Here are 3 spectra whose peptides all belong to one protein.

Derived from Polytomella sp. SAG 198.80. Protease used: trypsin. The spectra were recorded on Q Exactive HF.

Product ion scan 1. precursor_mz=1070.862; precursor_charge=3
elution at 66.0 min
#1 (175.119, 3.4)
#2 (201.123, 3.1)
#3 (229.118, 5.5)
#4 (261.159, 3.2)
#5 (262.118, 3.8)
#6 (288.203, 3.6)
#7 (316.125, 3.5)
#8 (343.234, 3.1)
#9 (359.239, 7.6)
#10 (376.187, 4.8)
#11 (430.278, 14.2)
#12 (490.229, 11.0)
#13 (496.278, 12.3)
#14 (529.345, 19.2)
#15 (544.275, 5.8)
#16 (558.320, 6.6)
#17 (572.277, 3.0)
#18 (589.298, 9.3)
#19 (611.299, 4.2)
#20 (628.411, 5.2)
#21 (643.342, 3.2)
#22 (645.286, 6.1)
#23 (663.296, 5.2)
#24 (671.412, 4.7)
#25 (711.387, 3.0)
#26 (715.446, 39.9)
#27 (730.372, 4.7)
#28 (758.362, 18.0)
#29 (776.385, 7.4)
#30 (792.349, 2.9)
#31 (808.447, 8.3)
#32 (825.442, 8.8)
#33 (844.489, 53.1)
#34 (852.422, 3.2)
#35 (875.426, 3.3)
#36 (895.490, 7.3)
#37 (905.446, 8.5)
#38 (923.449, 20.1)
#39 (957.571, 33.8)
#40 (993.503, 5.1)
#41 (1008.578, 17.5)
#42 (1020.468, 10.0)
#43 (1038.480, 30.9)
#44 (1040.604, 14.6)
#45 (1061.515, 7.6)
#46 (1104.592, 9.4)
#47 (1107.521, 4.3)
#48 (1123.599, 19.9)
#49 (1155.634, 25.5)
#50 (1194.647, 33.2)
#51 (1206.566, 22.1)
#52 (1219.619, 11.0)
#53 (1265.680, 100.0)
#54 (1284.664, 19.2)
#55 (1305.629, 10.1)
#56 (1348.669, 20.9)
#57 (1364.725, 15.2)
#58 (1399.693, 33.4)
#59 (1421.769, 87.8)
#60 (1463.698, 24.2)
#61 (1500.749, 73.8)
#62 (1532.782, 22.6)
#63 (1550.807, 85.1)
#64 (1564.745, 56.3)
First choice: IFEEGSLFDPAVLDITDEDM[Oxidation]LESVVAAIR
Estimated confidence: 0.99
Peak identities: 175.119 y_1, 288.203 y_2, 359.239 y_3, 430.278 y_4, 529.345 y_5, 628.411 y_6, 715.446 y_7, 844.489 y_8, 957.571 y_9, 1104.592 y_10, 1219.619 y_11, 1348.669 y_12, 1463.698 y_13, 1564.745 y_14, 261.159 b_2, 663.296 b_6, 776.385 b_7, 923.449 b_8, 1038.480 b_9, 1206.566 b_11, 1305.629 b_12, 1040.604 y_10-CH4SO, 1155.634 y_11-CH4SO, 1500.749 y_14-CH4SO, 645.286 b_6-H2O, 758.362 b_7-H2O, 905.446 b_8-H2O, 1020.468 b_9-H2O, 376.187 internal LFD, 496.278 internal PAVLD

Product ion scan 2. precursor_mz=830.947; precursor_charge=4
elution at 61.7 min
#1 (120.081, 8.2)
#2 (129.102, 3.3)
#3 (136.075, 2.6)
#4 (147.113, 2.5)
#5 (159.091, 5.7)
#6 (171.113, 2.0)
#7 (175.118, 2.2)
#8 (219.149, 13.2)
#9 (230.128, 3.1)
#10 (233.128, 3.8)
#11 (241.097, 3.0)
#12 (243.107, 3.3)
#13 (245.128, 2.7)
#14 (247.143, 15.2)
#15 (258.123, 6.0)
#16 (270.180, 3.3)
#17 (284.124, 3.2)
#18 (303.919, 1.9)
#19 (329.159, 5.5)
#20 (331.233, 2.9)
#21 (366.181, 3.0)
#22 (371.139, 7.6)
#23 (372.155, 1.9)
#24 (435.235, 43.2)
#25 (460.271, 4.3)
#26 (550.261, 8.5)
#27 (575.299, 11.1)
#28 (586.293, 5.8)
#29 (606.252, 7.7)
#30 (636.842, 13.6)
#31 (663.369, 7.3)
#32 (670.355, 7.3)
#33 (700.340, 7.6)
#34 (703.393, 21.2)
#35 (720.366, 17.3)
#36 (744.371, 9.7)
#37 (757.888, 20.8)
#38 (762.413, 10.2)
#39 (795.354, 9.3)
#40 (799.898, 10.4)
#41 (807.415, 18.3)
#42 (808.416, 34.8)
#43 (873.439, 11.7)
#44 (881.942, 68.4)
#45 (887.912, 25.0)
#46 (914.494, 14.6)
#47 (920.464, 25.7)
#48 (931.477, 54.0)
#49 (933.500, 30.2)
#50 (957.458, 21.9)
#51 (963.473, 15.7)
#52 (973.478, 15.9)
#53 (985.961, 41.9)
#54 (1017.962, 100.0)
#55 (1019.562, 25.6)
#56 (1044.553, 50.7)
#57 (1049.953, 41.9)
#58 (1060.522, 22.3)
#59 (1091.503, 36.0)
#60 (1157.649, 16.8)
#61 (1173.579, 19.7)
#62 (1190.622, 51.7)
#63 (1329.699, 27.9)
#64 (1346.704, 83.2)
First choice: WAALLDHLVGNVGIVFTNQDLNQVKDEIAK
Estimated confidence: 0.99
Peak identities: 147.113 y_1, 331.233 y_3, 460.271 y_4, 575.299 y_5, 703.393 y_6, 1044.553 y_9, 1157.649 y_10, 636.842 y_11++, 757.888 y_13++, 808.416 y_14++, 881.942 y_15++, 931.477 y_16++, 258.123 b_2, 329.159 b_3, 670.355 b_6, 807.415 b_7, 1019.562 b_9, 1190.622 b_11, 1346.704 b_13, 129.102 y_1-H2O, 799.898 y_14-NH3++, 873.439 y_15-NH3++, 1173.579 b_11-NH3, 1329.699 b_13-NH3, 230.128 a_2, 171.113 internal GI, 219.149 internal VF-CO, 243.107 internal NQ, 247.143 internal VF, 270.180 internal LVG, 120.081 immonium F, 159.091 immonium W

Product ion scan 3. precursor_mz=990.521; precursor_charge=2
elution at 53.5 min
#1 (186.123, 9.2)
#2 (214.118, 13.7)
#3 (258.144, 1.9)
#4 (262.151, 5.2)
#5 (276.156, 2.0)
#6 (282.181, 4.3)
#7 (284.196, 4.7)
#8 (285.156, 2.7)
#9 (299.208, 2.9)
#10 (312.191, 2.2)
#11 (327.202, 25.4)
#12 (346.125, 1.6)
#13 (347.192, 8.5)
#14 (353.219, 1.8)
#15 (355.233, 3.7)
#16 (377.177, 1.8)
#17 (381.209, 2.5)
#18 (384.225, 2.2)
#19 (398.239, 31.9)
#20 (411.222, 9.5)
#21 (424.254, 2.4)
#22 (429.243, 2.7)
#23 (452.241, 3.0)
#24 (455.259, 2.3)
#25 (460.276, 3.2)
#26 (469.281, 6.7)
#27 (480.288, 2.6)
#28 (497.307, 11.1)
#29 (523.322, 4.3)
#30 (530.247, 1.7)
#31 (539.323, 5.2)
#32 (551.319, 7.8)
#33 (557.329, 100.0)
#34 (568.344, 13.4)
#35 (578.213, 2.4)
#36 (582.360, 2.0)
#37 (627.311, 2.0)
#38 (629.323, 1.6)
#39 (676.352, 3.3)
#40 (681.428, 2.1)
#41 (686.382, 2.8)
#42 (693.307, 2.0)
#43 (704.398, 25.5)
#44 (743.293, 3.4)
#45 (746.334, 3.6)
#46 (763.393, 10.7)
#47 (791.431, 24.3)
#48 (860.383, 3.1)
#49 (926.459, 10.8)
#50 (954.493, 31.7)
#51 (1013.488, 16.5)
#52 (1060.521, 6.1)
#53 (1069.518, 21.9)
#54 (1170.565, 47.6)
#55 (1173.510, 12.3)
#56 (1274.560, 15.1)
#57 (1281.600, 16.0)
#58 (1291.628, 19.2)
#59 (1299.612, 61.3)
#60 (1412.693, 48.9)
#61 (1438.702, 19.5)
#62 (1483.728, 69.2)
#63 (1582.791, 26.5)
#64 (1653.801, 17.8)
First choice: NVLAVAIETDYSFPLAEK
Estimated confidence: 0.99
Peak identities: 276.156 y_2, 347.192 y_3, 460.276 y_4, 557.329 y_5, 704.398 y_6, 791.431 y_7, 954.493 y_8, 1069.518 y_9, 1170.565 y_10, 1299.612 y_11, 1412.693 y_12, 1483.728 y_13, 1582.791 y_14, 214.118 b_2, 327.202 b_3, 398.239 b_4, 497.307 b_5, 568.344 b_6, 681.428 b_7, 258.144 y_2-H2O, 539.323 y_5-H2O, 686.382 y_6-H2O, 1281.600 y_11-H2O, 381.209 b_4-NH3, 551.319 b_6-NH3, 186.123 a_2, 299.208 a_3, 282.181 internal PLA, 346.125 internal ETD, 355.233 internal LAVA, 411.222 internal PLAE
Likely also present: GILGFTDEQVVSSDFTTC[Carbamidomethyl]SYSSIVDSR, charge 3, m/z 990.79; its peaks: 262.151 y_2, 284.196 b_3, 377.177 y_3, 763.393 y_7, 926.459 y_8, 1013.488 y_9, 1274.560 y_11

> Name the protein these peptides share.
60S acidic ribosomal protein P0 (PPAR00522_LOCUS22097, A0A7S0YXH1, Polytomella parva).

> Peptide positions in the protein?
WAALLDHLVGNVGIVFTNQDLNQVKDEIAK (77-106), IFEEGSLFDPAVLDITDEDMLESVVAAIR (194-222), NVLAVAIETDYSFPLAEK (249-266).

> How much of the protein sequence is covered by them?
77 of 314 residues, which is 25%.